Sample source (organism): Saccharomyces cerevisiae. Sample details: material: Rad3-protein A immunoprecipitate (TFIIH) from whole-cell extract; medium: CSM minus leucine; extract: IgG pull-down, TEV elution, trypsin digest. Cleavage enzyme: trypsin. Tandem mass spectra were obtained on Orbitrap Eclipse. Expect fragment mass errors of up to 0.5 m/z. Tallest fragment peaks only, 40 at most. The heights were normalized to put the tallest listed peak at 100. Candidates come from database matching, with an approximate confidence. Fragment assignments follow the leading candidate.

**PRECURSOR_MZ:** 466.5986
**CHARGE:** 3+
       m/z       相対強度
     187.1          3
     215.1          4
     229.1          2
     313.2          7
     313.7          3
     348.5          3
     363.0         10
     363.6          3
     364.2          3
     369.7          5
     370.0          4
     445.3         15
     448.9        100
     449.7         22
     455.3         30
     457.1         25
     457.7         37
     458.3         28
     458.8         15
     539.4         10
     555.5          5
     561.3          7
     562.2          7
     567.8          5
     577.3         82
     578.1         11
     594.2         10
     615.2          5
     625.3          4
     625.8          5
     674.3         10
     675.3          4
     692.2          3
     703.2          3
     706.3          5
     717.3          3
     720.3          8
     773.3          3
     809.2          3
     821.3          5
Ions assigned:
561.3  y5
674.3  y6 +I
455.3  y8²⁺ +HV
625.3  b5
313.2  b5²⁺
363.0  b6²⁺ +V
578.1  b10²⁺
457.1  y4-NH3
675.3  y6+i
Assignment: M[Oxidation]KVLHVISETPK (very high)
Modifications: oxidation on M1
Mass error: -0.6 ppm
Backbone bonds with an ion: 5 of 11
Protein: General transcription and DNA repair factor IIH helicase subunit XPD/RAD3 (RAD3, P06839)
Organism: Saccharomyces cerevisiae
Residues whose order the peaks leave open: M1-L4, S8-T10, P11-K12